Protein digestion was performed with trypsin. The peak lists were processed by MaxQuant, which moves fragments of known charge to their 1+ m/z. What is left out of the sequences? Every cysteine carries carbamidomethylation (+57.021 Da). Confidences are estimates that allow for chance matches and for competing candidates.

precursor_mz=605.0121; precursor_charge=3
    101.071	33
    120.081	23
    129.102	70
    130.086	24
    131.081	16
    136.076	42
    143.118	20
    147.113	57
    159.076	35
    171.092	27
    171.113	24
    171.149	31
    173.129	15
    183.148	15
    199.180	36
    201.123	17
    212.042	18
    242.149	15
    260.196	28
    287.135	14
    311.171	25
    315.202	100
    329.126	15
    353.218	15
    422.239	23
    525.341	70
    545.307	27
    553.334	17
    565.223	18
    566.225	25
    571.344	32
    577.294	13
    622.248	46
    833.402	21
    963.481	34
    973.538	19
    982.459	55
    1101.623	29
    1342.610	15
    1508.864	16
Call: TGQQVVVKDGYIPLPAK
ID confidence: high, 90%
Modified residues: none
Molecular formula: C83H137N21O24
Calculated monoisotopic mass: 1812.0145 Da
Mass error: -0.0 ppm
Intensity explained: 46%
Backbone bonds with an ion: 7 of 16
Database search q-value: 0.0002
Neutral mass: 1812.014 Da
Assignments: 101.071 is immonium Q, 129.102 is y1-H2O+, 130.086 is y1-NH3+, 131.081 is a2+, 136.076 is immonium Y, 147.113 is y1+, 159.076 is b2+, 201.123 is y2-NH3+, 287.135 is b3+, 315.202 is y3+, 525.341 is y5+, 973.538 is y9+, 1101.623 is y10+, 1508.864 is y14-H2O+